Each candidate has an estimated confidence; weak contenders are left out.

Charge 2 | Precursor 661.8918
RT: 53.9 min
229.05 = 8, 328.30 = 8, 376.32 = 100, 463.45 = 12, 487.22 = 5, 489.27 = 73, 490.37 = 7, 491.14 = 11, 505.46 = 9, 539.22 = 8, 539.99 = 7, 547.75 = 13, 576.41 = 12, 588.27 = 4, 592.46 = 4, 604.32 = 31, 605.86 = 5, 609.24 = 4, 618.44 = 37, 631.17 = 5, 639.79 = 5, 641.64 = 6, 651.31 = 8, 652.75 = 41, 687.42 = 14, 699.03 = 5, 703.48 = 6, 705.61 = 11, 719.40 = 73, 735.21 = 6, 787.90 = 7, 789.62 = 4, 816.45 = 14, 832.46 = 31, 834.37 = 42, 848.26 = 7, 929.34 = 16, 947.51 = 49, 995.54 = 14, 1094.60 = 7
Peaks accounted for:
mz,ion
376.32,y1 +K[TMT6plex]
489.27,y2 +L
618.44,y3 +E
719.40,y4 +T
832.46,y5 +L
995.54,y6 +Y
1094.60,y7 +V
547.75,y7^2+
229.05,b2 +VE
328.30,b3 +V
491.14,b4 +Y
604.32,b5 +L
834.37,b7 +TE
947.51,b8 +L
687.42,b6-H2O
816.45,b7-H2O
929.34,b8-H2O
652.75,precursor-H2O^2+
490.37,y2 iso1
Best match: VEVYLTELK[TMT6plex], probability 0.99
Calculated mass: 1321.7696 Da; Precursor mass error: -0.4 ppm; Explained intensity: 81%; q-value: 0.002; Neutral mass: 1321.769 Da; Stretches of unproven order: V1-E2

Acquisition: Species in the dataset: Homo sapiens and Mus musculus. Experimental condition: material: sorted blood reticulocytes; method: TMT multiplexed, SPS-MS3 with FAIMS; fraction: BPRP fraction 12. Digestion enzyme: trypsin. MS2 fragmentation method: CID. Fragments were measured at unit resolution, so match them within 0.5 m/z.